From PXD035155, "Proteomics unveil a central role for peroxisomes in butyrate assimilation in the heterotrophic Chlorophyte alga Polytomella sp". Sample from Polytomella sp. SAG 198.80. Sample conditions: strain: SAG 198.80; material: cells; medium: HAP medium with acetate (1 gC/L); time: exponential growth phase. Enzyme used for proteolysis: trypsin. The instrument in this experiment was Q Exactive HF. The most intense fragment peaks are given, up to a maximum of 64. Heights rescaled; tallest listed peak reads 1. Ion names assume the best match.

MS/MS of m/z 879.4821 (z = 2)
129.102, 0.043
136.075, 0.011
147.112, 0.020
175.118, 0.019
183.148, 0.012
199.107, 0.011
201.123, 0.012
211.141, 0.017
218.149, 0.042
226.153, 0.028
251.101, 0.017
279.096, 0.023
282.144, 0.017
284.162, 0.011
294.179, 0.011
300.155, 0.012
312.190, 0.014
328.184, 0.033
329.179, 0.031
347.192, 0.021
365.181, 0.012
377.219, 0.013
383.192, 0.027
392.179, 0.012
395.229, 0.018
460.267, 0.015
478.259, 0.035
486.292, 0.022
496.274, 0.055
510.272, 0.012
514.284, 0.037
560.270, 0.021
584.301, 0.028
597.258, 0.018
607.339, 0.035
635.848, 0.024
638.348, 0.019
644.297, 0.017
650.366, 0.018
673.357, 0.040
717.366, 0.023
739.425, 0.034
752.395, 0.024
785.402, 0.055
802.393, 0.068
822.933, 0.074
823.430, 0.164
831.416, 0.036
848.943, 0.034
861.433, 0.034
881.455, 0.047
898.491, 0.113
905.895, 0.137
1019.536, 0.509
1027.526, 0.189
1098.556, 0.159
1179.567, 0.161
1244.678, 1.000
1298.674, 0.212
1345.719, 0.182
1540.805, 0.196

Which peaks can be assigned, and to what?
129.102 → y1-H2O
147.112 → y1
183.148 → a2
199.107 → internal PT
201.123 → y2-NH3
211.141 → b2
218.149 → y2
226.153 → internal PK
282.144 → internal PTT-H2O
294.179 → b3-H2O
300.155 → internal PTT
312.190 → b3
329.179 → y3-H2O
347.192 → y3
395.229 → b4-H2O
460.267 → y4
496.274 → b5-H2O
510.272 → y9 2+
514.284 → b5
560.270 → internal PVSEF
607.339 → y5
638.348 → internal PKPVSE
673.357 → y12 2+
739.425 → b7
822.933 → y15 2+
823.430 → y7
1019.536 → y9
1244.678 → y11
1298.674 → b12
1345.719 → y12
1540.805 → b14

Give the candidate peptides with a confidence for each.
LPTTTPKPVSEFLEAK
Est. probability: 99%
Alternative assignments: none in contention

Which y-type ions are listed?
y1, y2, y3, y4, y5, y7, y9, y11, y12 and y15.